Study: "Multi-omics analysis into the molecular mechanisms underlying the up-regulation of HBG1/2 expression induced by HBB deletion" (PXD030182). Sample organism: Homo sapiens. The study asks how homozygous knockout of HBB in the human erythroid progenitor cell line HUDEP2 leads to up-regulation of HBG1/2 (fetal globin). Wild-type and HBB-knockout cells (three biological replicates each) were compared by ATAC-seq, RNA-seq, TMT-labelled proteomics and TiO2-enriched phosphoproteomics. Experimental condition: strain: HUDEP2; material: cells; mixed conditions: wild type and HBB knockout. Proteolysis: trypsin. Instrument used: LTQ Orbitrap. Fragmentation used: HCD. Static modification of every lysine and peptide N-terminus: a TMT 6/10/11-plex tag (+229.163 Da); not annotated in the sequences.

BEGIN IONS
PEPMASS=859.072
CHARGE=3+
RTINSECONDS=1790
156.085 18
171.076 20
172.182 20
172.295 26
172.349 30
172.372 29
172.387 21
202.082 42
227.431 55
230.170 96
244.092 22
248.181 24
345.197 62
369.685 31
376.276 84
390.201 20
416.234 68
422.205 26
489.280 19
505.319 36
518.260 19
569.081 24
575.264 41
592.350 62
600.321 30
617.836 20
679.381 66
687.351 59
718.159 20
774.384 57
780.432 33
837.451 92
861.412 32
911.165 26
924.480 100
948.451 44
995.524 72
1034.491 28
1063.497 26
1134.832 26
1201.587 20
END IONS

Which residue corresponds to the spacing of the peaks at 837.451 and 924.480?
The peaks are 87.029 apart, matching serine (S) with residue mass 87.032.

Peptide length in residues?
22 residues.

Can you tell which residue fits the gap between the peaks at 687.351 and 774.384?
gap=87.033; residue=serine (S); residue mass=87.032

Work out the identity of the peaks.
924.480	y7
230.170	intact tag
837.451	y6
376.276	y1
995.524	y8
416.234	b2
679.381	y4
345.197	b1
592.350	y3
687.351	b5
774.384	b6
948.451	b8
202.082	SN internal
505.319	y2
780.432	y5
861.412	b7
600.321	b4
244.092	NE internal

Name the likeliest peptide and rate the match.
DAPSSSSSNSTSNEASGTSSEK
Probability: 99%
Other contenders: none in contention